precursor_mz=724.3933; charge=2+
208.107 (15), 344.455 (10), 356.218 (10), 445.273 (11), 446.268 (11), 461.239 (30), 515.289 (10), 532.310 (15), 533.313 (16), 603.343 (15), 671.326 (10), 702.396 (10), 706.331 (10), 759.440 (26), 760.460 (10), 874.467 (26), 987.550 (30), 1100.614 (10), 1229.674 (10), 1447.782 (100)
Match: FAELLDGVASGQLK [almost certain, 99%]
Formula: C65H106N16O21; Intensity explained: 79%; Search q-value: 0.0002; From protein: 6-phospho-beta-glucosidase (chbF, P17411); Position in protein: 218-231; Precursor neutral mass: 1446.772 Da; Residues the ladder does not order: F1-A2, G7-V8, G11-K14
Peak identities:
m/z 445.273: y4
m/z 532.310: y5
m/z 603.343: y6
m/z 759.440: y8
m/z 874.467: y9
m/z 987.550: y10
m/z 1100.614: y11
m/z 1229.674: y12
m/z 461.239: b4
m/z 515.289: y5-NH3
m/z 671.326: b6-H2O
m/z 1447.782: precursor
m/z 356.218: int ELL

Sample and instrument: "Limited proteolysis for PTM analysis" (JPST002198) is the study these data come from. A mycobacterial DNA-binding protein with a long lysine-rich intrinsically disordered region was analysed for post-translational modifications by limited trypsin proteolysis. The native mycobacterial protein was compared with a recombinant version expressed in E. coli, which lacked the lysine methylation. Proteolytic enzyme: trypsin. Acquisition was done on TripleTOF 5600.